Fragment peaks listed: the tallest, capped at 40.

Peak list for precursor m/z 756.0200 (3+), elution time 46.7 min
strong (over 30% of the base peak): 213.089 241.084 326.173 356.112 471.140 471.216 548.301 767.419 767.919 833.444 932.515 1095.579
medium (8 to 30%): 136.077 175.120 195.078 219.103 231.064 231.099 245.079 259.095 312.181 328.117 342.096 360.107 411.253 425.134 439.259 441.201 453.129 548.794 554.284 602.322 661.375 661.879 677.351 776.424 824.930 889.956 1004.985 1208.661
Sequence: EEDDEDPDLIYVGVEHVHR
Conf.: 99%
Mods: none; Molecular formula: C97H144N26O37; Theoretical neutral mass: 2265.0186 Da; Mass error: +8.6 ppm; Bond coverage: 13 of 18; Stretches of unproven order: D3-E5, P7-D8, E15-H16
Annotation: 136.077 = imm Y; 175.120 = y1; 213.089 = DP internal; 231.064 = DD internal; 231.099 = a2; 241.084 = b2-H2O; 245.079 = ED internal; 259.095 = b2; 312.181 = y2; 326.173 = PDL internal; 328.117 = DPD internal; 342.096 = EDD-H2O internal; 356.112 = b3-H2O; 360.107 = EDD internal; 411.253 = y3; 439.259 = PDLI internal; 441.201 = DPDL internal; 471.140 = b4-H2O; 602.322 = PDLIY internal; 661.375 = y11^2; 661.879 = y11^2 isotope; 677.351 = y5; 767.419 = y13^2; 767.919 = y13^2 isotope; 776.424 = y6; 824.930 = y14^2; 833.444 = y7; 932.515 = y8; 1095.579 = y9; 1208.661 = y10

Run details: Species of origin: Homo sapiens. Digestion enzyme: trypsin. The fragmentation method was HCD.